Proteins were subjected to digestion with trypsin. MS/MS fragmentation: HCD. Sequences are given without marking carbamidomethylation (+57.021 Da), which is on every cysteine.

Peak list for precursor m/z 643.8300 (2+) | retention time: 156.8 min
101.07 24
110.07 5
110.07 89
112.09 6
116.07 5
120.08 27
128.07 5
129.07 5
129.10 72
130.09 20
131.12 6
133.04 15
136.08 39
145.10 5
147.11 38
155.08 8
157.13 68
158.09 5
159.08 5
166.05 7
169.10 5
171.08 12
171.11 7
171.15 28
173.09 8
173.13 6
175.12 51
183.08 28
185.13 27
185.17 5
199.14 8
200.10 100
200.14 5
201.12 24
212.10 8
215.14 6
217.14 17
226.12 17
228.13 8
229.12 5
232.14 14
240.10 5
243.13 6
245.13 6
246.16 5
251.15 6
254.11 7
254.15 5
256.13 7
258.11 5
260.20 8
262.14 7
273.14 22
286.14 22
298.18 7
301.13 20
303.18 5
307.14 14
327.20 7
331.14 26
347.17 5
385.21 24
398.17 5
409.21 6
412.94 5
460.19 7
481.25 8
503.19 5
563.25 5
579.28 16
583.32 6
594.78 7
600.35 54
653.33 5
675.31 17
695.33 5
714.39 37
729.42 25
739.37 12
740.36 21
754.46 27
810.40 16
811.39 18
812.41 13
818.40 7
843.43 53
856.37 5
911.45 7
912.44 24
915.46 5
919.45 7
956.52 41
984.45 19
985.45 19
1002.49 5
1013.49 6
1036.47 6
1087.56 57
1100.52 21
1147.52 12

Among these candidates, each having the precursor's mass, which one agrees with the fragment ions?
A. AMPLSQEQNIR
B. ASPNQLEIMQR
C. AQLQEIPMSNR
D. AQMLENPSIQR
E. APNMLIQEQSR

D; AQMLENPSIQR. For the b and y ions, the match counts are 1 for A, 5 for B, 4 for C, 9 for D and 2 for E.

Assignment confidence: very strong
Marked peaks: 175.12 [y1] | 303.18 [y2] | 600.35 [y5] | 714.39 [y6] | 843.43 [y7] | 956.52 [y8] | 1087.56 [y9] | 200.10 [b2] | 331.14 [b3] | 158.09 [y1-NH3] | 583.32 [y5-NH3] | 183.08 [b2-NH3] | 298.18 [PSI internal] | 101.07 [imm(Q)] | 112.09 [imm(R-NH3)]